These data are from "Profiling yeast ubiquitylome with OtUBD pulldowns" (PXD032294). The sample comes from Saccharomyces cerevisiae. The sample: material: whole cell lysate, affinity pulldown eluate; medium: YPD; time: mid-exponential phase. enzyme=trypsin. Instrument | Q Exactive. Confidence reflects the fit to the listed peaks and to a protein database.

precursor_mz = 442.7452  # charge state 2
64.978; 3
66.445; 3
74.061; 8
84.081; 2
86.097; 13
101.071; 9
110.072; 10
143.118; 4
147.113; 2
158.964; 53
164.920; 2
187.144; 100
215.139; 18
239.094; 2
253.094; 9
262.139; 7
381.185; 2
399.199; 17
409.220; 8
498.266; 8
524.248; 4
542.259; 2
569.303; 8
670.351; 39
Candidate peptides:
* TLTAVHDK (confident)
Elemental formula: C38H65N11O13; Calculated monoisotopic mass: 883.4763 Da; Mass error: -0.5 ppm; Intensity explained: 76%
Assigned peaks: 74.061 -> a1, 84.081 -> imm. K-NH3, 86.097 -> imm. L/I, 110.072 -> imm. H, 147.113 -> y1, 187.144 -> a2, 215.139 -> b2, 253.094 -> internal HD, 262.139 -> y2, 381.185 -> y3-H2O, 399.199 -> y3, 409.220 -> internal TAVH, 498.266 -> y4, 569.303 -> y5, 670.351 -> y6